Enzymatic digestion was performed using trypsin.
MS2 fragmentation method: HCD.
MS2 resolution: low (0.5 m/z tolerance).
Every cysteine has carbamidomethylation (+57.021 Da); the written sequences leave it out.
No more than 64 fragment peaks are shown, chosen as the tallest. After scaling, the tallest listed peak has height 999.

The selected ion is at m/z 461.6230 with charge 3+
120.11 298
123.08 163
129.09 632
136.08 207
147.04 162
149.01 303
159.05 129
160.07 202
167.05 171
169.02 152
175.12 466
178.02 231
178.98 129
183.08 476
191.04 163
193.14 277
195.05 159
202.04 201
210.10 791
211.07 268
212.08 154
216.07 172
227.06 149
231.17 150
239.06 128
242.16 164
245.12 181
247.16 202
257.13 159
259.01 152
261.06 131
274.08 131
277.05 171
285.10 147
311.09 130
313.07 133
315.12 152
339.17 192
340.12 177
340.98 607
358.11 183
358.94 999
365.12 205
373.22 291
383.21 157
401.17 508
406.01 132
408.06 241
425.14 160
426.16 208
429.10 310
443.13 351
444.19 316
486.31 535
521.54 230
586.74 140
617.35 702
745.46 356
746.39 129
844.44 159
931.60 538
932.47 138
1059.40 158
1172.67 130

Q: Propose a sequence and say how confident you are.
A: LPLQSVKMLVVR, confident

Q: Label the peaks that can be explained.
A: 175.12 -> y1; 274.08 -> y2; 373.22 -> y3; 486.31 -> y4; 617.35 -> y5; 745.46 -> y6; 844.44 -> y7; 931.60 -> y8; 1172.67 -> y10; 586.74 -> y10^2; 257.13 -> y2-NH3; 193.14 -> b2-H2O; 183.08 -> a2; 746.39 -> y6 iso1; 932.47 -> y8 iso1

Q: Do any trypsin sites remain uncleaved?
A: Count: 1. Location: after K7.

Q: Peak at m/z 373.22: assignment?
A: The peak at m/z 373.22 is y3: the last 3 residues (VVR), charge 1+.